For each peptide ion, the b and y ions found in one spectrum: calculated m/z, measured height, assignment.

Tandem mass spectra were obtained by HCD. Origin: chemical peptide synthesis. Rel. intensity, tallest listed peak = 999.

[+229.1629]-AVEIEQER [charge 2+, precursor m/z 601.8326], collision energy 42
  175.119	999 y_1
  529.318	749 b_3
  301.207	500 b_1
  400.276	280 b_2
  432.220	270 y_3
  642.402	260 b_4
  771.445	210 b_5
  674.347	150 y_5
  902.458	90 y_7
  304.162	80 y_2
  803.389	60 y_6
  561.263	50 y_4
  899.504	50 b_6

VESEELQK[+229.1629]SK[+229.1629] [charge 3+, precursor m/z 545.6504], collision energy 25
  703.916	999 y_8++
  474.816	280 y_4++
  229.118	220 b_2
  531.358	210 y_5++
  410.786	200 y_3++
  463.308	190 y_2
  595.879	180 y_6++
  768.438	120 y_9++
  660.400	110 y_7++
  586.822	70 b_8++
  376.276	60 y_1
  574.235	30 b_5
  687.320	30 b_6
  316.150	20 b_3
  445.193	20 b_4
  630.338	20 b_9++
  815.378	20 b_7

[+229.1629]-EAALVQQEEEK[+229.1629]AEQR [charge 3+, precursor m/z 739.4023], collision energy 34
  614.371	999 b_4
  303.178	848 y_2
  713.440	735 b_5
  501.287	603 b_3
  957.515	603 b_13++
  1021.544	490 b_14++
  929.497	434 y_14++
  175.119	396 y_1
  359.213	358 b_1
  841.498	283 b_6
  430.761	264 y_5++
  559.804	264 y_7++
  430.250	245 b_2
  495.283	226 y_6++
  858.460	226 y_12++
  857.475	207 b_11++
  752.384	189 y_10++
  892.993	189 b_12++
  801.918	170 y_11++
  893.978	151 y_13++
  1118.600	113 y_7
  503.257	94 y_4
  624.325	94 y_8++
  688.354	94 y_9++
  969.557	94 b_7
  989.558	94 y_6
  1098.599	94 b_8
  1503.760	94 y_10
  1247.643	75 y_8
  1227.642	57 b_9
  860.515	38 y_5
  1356.684	38 b_10
  1375.702	38 y_9
  1602.828	38 y_11
  432.220	19 y_3

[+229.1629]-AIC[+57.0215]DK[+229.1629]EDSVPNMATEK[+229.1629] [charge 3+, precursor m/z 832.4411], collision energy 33
  645.842	999 b_7++
  689.349	849 b_4
  738.892	699 b_9++
  1019.539	659 y_7
  376.276	280 y_1
  606.366	260 y_3
  677.403	210 y_4
  903.987	200 y_12++
  510.273	180 y_7++
  844.440	170 b_11++
  505.318	140 y_2
  301.207	120 b_1
  808.444	120 y_5
  1205.640	120 y_9
  414.291	90 b_2
  588.328	80 b_6++
  909.960	70 b_12++
  922.487	70 y_6
  574.322	50 b_3
  945.479	50 b_13++
  1041.516	50 y_14++
  1476.777	50 b_9
  523.807	40 b_5++
  1060.524	40 b_15++
  1098.058	40 y_15++
  1377.708	40 b_8
  787.418	30 b_10++
  996.003	30 b_14++
  1290.676	30 b_7
  1320.667	30 y_10
  961.501	20 y_13++
  1118.608	20 y_8
  1175.649	20 b_6

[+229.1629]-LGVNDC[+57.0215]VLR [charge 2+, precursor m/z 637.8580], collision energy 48
  175.119	999 y_1
  400.276	669 b_2
  728.414	519 b_5
  547.302	440 y_4
  499.344	400 b_3
  343.254	330 b_1
  613.387	230 b_4
  288.203	130 y_2
  387.271	70 y_3
  888.445	70 b_6
  932.462	60 y_8
  662.329	30 y_5
  776.372	20 y_6

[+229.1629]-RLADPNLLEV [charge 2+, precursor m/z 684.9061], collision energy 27
  685.419	999 b_4
  626.367	140 b_9++
  684.393	130 y_6
  561.845	90 b_8++
  505.303	40 b_7++

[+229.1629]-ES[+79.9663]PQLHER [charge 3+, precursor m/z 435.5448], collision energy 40
  441.220	999 y_3
  175.119	899 y_1
  554.305	599 y_4
  221.114	450 y_3++
  304.162	430 y_2
  359.213	300 b_1
  526.211	130 b_2
  682.363	130 y_5
  277.656	80 y_4++
  751.323	60 b_4
  779.416	30 y_6

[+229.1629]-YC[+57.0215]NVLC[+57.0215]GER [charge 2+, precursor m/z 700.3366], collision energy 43
  175.119	999 y_1
  667.307	909 b_3
  766.376	509 b_4
  553.264	390 b_2
  361.183	300 y_3
  393.234	300 b_1
  879.460	220 b_5
  521.214	210 y_4
  1007.440	160 y_8
  634.298	140 y_5
  847.409	110 y_7
  304.162	80 y_2
  1225.554	60 b_8